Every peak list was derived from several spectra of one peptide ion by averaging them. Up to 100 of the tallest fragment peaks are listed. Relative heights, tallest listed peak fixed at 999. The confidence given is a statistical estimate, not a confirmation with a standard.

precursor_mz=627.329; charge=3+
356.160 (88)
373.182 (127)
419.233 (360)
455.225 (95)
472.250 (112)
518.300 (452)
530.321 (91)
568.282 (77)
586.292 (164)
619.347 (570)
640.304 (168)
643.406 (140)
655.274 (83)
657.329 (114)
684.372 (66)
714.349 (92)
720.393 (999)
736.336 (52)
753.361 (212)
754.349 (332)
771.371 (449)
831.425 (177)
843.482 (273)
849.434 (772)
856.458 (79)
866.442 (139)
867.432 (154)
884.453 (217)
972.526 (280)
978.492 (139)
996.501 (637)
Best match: QMLVNAGGIFETTVFPR (confidence 0.99)
Calculated monoisotopic mass: 1878.9662 Da
Residues whose order the peaks leave open: Q1-L3, F15-R17
Matched peaks: 356.160 b3-NH3, 373.182 b3, 419.233 y3, 455.225 b4-NH3, 472.250 b4, 518.300 y4, 568.282 b5-H2O, 586.292 b5, 619.347 y5, 640.304 b6-NH3, 657.329 b6, 714.349 b7, 720.393 y6, 753.361 b8-H2O, 754.349 b8-NH3, 771.371 b8, 831.425 y7-H2O, 849.434 y7, 856.458 a9, 866.442 b9-H2O, 867.432 b9-NH3, 884.453 b9, 978.492 y8-H2O, 996.501 y8

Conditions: Species sampled: Zea mays. Fragment ions were generated by CID.